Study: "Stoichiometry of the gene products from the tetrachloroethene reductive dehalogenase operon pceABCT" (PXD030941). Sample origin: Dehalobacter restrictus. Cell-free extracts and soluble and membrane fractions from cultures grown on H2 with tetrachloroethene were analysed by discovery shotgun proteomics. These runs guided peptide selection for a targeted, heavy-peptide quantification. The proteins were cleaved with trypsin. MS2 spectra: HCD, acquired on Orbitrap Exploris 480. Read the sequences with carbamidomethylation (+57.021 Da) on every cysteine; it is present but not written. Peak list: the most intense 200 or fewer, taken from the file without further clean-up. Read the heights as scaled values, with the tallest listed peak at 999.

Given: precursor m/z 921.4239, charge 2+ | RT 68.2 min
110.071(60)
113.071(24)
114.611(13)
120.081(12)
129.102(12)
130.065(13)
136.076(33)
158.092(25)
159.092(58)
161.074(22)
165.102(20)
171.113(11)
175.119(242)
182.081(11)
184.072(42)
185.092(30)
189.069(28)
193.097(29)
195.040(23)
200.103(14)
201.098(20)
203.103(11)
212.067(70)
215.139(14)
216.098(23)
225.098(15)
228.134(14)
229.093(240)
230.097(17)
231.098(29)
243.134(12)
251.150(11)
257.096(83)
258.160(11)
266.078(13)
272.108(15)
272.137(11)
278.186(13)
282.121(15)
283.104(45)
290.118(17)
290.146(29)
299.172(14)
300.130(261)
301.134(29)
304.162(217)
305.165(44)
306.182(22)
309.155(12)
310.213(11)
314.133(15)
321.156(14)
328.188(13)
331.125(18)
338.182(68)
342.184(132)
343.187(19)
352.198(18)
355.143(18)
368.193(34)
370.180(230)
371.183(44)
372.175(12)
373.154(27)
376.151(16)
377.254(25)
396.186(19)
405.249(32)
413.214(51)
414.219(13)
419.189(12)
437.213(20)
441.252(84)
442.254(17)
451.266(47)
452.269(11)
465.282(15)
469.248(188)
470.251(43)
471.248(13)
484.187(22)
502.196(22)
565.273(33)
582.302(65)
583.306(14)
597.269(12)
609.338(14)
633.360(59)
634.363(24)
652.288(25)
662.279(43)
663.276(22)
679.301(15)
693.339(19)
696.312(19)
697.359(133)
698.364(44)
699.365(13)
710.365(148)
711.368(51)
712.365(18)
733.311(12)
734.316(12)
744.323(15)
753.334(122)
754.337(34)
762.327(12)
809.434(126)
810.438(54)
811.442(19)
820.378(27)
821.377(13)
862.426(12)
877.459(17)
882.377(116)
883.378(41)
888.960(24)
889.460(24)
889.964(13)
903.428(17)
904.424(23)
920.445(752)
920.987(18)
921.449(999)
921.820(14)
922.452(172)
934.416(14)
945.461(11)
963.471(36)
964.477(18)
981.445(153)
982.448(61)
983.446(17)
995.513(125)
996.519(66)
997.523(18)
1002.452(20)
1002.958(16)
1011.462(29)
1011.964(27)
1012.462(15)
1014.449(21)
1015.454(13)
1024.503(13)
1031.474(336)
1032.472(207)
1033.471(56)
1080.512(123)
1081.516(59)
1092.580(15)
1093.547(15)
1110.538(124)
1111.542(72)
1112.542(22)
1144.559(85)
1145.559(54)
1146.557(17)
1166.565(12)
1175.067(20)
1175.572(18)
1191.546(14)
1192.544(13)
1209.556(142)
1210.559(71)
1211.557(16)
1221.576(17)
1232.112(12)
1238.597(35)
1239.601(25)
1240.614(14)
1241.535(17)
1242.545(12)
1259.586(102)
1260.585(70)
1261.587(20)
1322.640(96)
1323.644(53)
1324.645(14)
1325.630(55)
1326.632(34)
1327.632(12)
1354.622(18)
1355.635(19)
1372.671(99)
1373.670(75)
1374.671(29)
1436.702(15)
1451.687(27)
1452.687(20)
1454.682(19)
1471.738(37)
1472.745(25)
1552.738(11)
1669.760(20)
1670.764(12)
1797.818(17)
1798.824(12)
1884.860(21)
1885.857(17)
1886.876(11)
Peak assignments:
- 175.119: y1 +R
- 290.146: y2 +D
- 437.213: y3 +F
- 565.273: y4 +Q
- 696.312: y5 +M
- 753.334: y6 +G
- 882.377: y7 +E
- 981.445: y8 +V
- 1080.512: y9 +V
- 1209.556: y10 +E
- 1322.640: y11 +L
- 1451.687: y12 +E
- 1552.738: y13 +T
- 189.069: b2 +GM
- 290.118: b3 +T
- 762.327: b7
- 158.092: y1-NH3
- 272.137: y2-H2O
- 1191.546: y10-H2O
- 272.108: b3-H2O
- 373.154: b4-H2O
- 502.196: b5-H2O
- 744.323: b7-H2O
- 161.074: a2
- 328.188: internal EVV
- 372.175: internal ELE
- 471.248: internal ELEV
- 120.081: imm. F
- 754.337: y6 iso1
- 883.378: y7 iso1
- 982.448: y8 iso1
- 983.446: y8 iso2
- 1081.516: y9 iso1
- 1192.544: y10-H2O iso1
- 1210.559: y10 iso1
- 1211.557: y10 iso2
- 1323.644: y11 iso1
- 1324.645: y11 iso2
- 1452.687: y12 iso1
Likeliest peptide: GMTTELEVVEGMQFDR
Conf.: 0.99
Calculated monoisotopic mass: 1840.8335 Da; Matched intensity: 18%; Bonds covered: 14 of 15; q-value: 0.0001; Species: Dehalobacter restrictus; Order taken from the database: G1-M2